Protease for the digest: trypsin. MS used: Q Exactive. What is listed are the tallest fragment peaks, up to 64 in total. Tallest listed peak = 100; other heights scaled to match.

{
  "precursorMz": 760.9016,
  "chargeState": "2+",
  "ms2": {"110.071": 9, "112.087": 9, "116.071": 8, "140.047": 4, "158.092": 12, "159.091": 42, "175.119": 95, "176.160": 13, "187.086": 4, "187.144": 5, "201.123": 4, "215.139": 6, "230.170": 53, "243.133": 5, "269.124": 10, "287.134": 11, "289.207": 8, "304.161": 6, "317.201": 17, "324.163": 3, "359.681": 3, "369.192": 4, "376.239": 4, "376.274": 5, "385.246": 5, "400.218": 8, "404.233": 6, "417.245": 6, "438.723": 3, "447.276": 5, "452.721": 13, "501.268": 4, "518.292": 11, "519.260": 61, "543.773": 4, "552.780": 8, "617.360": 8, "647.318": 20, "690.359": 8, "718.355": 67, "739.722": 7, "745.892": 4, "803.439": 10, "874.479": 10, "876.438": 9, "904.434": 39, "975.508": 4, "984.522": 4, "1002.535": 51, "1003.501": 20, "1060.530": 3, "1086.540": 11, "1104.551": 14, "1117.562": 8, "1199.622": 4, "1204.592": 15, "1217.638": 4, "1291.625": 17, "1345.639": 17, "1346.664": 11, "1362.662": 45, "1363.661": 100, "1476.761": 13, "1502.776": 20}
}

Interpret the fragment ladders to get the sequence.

In neutral form, the 2+ precursor at m/z 760.9016 has a mass of 1519.789 Da.

Take water plus a proton (19.018) as the start and read the y series from the C-terminus:
y1 175.119: +156.101 = R
y2 304.161: +129.042 = E
y3 417.245: +113.084 = L/I
y4 518.292: +101.047 = T
y5 617.360: +99.068 = V
y6 803.439: +186.079 = W
y7 874.479: +71.040 = A
y8 1002.535: +128.056 = Q
y9 1117.562: +115.027 = D
y10 1204.592: +87.030 = S
Spacing between the final y ion and MH+: 316.20 = S with the terminal +229.16

Reading the b ions from the N-terminus, with a proton (1.007) as the start:
b1 317.201: +316.194 = S with the terminal +229.16
b2 404.233: +87.032 = S
b3 519.260: +115.027 = D
b4 647.318: +128.058 = Q
b5 718.355: +71.037 = A
b6 904.434: +186.079 = W
b7 1003.501: +99.067 = V
b8 1104.551: +101.050 = T
b9 1217.638: +113.087 = L/I
b10 1346.664: +129.026 = E
Gap between the last b ion and the whole peptide (MH+, less water): 156.12 = R

The peptide in the match is (tmt)-SSDQAWVTLER, at 1519.783 Da by calculation. Note that the steps do not separate L from I.

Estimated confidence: high, 99%
Fragment matches: Imm-R-NH3 = 112.087, y1-NH3 = 158.092, Imm-W = 159.091, y1 = 175.119, TL-CO internal = 187.144, VT internal = 201.123, TL internal = 215.139, cleaved tag = 230.170, LE internal = 243.133, y2-NH3 = 287.134, a1 = 289.207, y2 = 304.161, b1 = 317.201, a2 = 376.239, y3-NH3 = 400.218, b2 = 404.233, y3 = 417.245, y4-NH3 = 501.268, y4 = 518.292, b3 = 519.260, y5 = 617.360, b4 = 647.318, a5 = 690.359, b5 = 718.355, y6 = 803.439, y7 = 874.479, a6 = 876.438, b6 = 904.434, a7 = 975.508, y8-H2O = 984.522, y8 = 1002.535, b7 = 1003.501, b8-H2O = 1086.540, b8 = 1104.551, y9 = 1117.562, b9-H2O = 1199.622, y10 = 1204.592, b9 = 1217.638, b10 = 1346.664